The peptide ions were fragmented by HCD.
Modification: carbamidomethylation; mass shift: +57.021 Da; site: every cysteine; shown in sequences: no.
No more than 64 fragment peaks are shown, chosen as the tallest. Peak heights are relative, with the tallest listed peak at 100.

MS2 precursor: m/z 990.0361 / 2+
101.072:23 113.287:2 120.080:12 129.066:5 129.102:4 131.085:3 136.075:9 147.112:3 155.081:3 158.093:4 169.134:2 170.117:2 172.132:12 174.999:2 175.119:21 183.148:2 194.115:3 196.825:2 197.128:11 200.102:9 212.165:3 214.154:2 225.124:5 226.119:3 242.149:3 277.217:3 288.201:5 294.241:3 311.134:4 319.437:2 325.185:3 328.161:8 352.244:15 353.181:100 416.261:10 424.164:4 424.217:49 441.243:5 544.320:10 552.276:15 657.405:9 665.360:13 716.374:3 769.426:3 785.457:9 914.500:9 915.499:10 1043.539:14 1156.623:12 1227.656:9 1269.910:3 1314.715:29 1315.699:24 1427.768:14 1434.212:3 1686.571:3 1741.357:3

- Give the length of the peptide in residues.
  Residue count: 17.

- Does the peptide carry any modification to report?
  Yes, the following: cyclisation to pyroglutamate on the N-terminus.

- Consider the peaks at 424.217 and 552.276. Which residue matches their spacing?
  For a gap of 128.059, the match is glutamine (Q), with residue mass 128.059.

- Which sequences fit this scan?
  [-17.0265]-QIQAQISALEEQLQQIR 99%

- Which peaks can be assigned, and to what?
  {"y1+": 175.119, "y2+": 288.201, "y3+": 416.261, "y4+": 544.320, "y5+": 657.405, "y6+": 785.457, "y7+": 914.500, "y8+": 1043.539, "y9+": 1156.623, "y10+": 1227.656, "y11+": 1314.715, "y12+": 1427.768, "b2+": 225.124, "b3+": 353.181, "b4+": 424.217, "b5+": 552.276, "b6+": 665.360, "y1-NH3+": 158.093, "y13-H2O++": 769.426, "a2+": 197.128, "a3+": 325.185, "int(QA)": 200.102, "int(IQ-CO)": 214.154, "int(IQ)": 242.149, "int(QAQ)": 328.161, "int(IQAQ)": 441.243, "Imm-Q": 101.072, "y7+ M+1": 915.499}